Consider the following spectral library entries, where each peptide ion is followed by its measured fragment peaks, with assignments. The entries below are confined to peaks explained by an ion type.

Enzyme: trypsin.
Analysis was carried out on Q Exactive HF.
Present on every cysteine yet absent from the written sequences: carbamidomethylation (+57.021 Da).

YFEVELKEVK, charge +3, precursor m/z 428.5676
102.06 5 immonium E
120.08 97 immonium F
129.10 20 y1-H2O
130.09 9 y1-NH3
136.08 100 immonium Y
147.11 16 y1
201.12 13 internal-EV-CO
211.11 3 internal-EV-H2O
229.12 7 internal-EV
246.18 13 y2
249.12 16 internal-FE-CO
277.12 17 internal-FE
283.14 18 a2
308.71 3 y5²⁺
311.14 3 b2
357.21 5 y3-H2O
375.22 4 y3
422.76 5 y7²⁺
478.27 11 y8-H2O²⁺
487.28 3 y8²⁺
503.32 6 y4
560.82 6 y9²⁺
616.40 8 y5
745.44 10 y6
844.51 10 y7
Probability: 99%

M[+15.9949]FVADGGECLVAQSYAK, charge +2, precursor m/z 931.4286
129.10 23 y1-H2O
147.11 17 y1
216.10 17 internal-QS
267.12 64 a2
295.11 81 b2
394.18 100 b3
468.24 42 y4
596.30 15 y5
667.33 54 y6
766.40 25 y7
922.42 54 p-H2O²⁺
1039.52 16 y9
1207.56 82 y11-H2O
1282.63 32 y12
1397.64 45 y13
1468.66 64 y14
Probability: 99%

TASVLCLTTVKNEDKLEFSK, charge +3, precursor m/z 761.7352
159.11 17 internal-SV-CO
173.09 82 b2
173.13 11 internal-TV-CO
187.11 20 internal-SV
201.12 7 internal-TV
215.14 11 internal-LT
234.14 7 y2
242.11 47 b3-H2O
246.13 9 internal-LC-CO
260.12 25 b3
274.12 30 internal-LC
341.18 25 b4-H2O
381.21 19 y3
510.25 7 y4
623.33 7 y5
756.04 6 p-NH3³⁺
769.90 22 y13²⁺
826.43 28 y14²⁺
897.94 7 y15-NH3²⁺
898.44 8 y15-NH3²⁺ 13C
906.46 60 y15²⁺
963.01 87 y16²⁺
1012.51 25 y17²⁺
1047.52 19 y18-NH3²⁺
1056.06 100 y18²⁺
1091.54 21 y9-H2O
1109.53 26 y9
1237.61 20 y10
1437.73 10 y12
Probability: 99%